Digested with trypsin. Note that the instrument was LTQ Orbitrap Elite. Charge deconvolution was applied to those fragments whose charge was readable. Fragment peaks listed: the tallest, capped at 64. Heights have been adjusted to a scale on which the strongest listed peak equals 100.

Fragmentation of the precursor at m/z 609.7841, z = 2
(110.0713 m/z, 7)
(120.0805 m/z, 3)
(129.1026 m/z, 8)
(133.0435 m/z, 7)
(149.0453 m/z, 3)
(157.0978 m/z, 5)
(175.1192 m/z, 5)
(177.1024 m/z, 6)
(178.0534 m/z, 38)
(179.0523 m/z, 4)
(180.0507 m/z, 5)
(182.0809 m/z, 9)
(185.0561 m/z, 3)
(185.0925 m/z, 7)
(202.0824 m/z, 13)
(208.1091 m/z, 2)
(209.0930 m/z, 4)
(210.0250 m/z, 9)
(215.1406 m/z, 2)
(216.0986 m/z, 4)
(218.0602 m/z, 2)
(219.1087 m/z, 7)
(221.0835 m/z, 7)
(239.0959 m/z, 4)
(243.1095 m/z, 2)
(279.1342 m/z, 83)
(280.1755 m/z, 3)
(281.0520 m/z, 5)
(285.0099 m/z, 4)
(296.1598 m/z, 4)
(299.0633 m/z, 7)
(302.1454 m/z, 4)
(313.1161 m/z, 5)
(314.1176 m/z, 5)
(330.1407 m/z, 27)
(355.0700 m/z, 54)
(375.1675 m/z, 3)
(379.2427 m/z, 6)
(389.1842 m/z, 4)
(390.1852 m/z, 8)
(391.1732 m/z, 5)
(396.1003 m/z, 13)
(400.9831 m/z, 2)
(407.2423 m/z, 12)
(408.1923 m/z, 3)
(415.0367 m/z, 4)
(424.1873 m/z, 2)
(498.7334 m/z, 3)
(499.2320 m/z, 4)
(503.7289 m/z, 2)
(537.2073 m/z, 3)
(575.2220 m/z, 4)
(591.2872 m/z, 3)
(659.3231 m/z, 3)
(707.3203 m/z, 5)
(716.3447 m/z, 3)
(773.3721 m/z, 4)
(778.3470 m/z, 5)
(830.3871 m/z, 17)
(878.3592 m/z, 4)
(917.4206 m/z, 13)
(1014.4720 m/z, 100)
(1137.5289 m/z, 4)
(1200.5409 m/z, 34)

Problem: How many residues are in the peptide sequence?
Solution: The peptide has 14 residues.

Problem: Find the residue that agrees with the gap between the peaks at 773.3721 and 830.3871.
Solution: A difference of 57.0150 is observed; it matches glycine (G), residue mass 57.0215.

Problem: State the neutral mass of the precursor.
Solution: The value is 1217.554 Da, the product of (m/z − 1.00728) and 2.

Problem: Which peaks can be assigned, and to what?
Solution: 120.0805 immonium F | 175.1192 y1 | 177.1024 a2 | 202.0824 int(SGG) | 243.1095 int(GGQ) | 389.1842 b4 | 498.7334 y12-H2O(2+) | 499.2320 y12-NH3(2+) | 659.3231 y7 | 716.3447 y8 | 773.3721 y9 | 830.3871 y10 | 917.4206 y11 | 1014.4720 y12

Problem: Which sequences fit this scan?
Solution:
1. GFPSGGGGGGGQQR 99%

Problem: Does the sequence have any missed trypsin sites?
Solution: None present.

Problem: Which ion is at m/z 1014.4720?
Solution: m/z 1014.4720 represents y12, namely the last 12 residues (PSGGGGGGGQQR), charge 1+.

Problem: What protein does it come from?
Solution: RNA-binding protein FUS (FUS, P35637), residues 409 to 422.